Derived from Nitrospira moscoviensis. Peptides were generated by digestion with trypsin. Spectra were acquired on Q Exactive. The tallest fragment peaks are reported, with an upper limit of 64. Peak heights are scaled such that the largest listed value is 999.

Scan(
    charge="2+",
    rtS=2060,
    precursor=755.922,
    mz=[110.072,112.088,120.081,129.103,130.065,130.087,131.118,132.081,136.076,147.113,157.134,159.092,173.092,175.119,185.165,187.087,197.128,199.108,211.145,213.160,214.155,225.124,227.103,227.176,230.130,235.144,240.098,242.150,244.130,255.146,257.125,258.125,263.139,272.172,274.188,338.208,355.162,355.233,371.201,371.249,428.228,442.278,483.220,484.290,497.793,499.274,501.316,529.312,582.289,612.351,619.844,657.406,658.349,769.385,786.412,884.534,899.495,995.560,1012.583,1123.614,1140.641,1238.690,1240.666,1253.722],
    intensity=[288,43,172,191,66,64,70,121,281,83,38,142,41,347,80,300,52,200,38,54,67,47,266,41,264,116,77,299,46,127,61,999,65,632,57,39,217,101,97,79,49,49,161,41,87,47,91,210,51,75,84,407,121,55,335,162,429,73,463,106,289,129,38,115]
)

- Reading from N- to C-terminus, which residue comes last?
  R = arginine.

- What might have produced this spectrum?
  #1 AWIQLLQESAVPR | near certain

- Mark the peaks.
  258.13 (b2) | 272.17 (y2) | 1012.58 (y9) | 899.50 (y8) | 175.12 (y1) | 786.41 (y7) | 242.15 (internal IQ) | 1140.64 (y10) | 230.13 (a2) | 529.31 (y5) | 159.09 (immonium W) | 255.15 (y2-NH3) | 658.35 (y6) | 1253.72 (y11) | 1123.61 (y10-NH3) | 355.23 (internal IQL) | 497.79 (y9-H2O^2) | 612.35 (b5) | 995.56 (y9-NH3) | 214.16 (internal IQ-CO) | 769.39 (y7-NH3) | 197.13 (internal VP) | 442.28 (y4) | 428.23 (internal WIQ) | 112.09 (immonium R-NH3) | 227.18 (internal LL)

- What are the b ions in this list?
  b2 and b5.

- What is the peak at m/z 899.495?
  For m/z 899.495, the assignment is y8: the last 8 residues (LQESAVPR), charge 1+.

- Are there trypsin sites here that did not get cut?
  None were missed.